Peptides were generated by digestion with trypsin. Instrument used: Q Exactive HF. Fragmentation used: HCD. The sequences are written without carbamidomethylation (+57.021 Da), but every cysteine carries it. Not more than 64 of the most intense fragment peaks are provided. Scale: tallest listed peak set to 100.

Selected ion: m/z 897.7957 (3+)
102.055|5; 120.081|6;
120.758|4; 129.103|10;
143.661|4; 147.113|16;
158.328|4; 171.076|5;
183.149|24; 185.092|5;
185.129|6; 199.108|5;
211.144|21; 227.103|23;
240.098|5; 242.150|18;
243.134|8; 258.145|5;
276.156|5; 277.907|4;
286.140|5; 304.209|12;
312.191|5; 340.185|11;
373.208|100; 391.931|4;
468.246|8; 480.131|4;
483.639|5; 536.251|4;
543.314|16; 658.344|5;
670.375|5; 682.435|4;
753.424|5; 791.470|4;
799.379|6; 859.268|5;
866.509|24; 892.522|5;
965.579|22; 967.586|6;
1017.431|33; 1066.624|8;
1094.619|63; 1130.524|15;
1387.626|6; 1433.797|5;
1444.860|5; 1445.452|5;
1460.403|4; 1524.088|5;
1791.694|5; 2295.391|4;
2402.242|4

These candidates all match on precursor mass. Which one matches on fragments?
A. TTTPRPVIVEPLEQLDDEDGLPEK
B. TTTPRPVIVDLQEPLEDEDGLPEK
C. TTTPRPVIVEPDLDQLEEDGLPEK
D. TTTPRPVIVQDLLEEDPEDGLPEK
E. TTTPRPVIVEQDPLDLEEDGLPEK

Candidate A. How many b and y ions does each candidate match? 14 for A, 8 for B, 10 for C, 8 for D and 10 for E.

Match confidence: 99%
Explained peaks:
147.113 → y1 +K
276.156 → y2 +E
373.208 → y3 +P
543.314 → y5 +GL
658.344 → y6 +D
1017.431 → y9 +DDE
1130.524 → y10 +L
1387.626 → y12 +EQ
799.379 → y14^2 +PL
753.424 → b7
866.509 → b8 +I
965.579 → b9 +V
1094.619 → b10 +E
1433.797 → b13 +PLE
129.103 → y1-H2O
258.145 → y2-H2O
185.092 → b2-H2O
286.140 → b3-H2O
1066.624 → a10
183.149 → internal-PL-CO
199.108 → internal-TP
211.144 → internal-PL
227.103 → internal-EP
242.150 → internal-QL
243.134 → internal-LE
340.185 → internal-EPL
468.246 → internal-PLEQ
102.055 → imm. E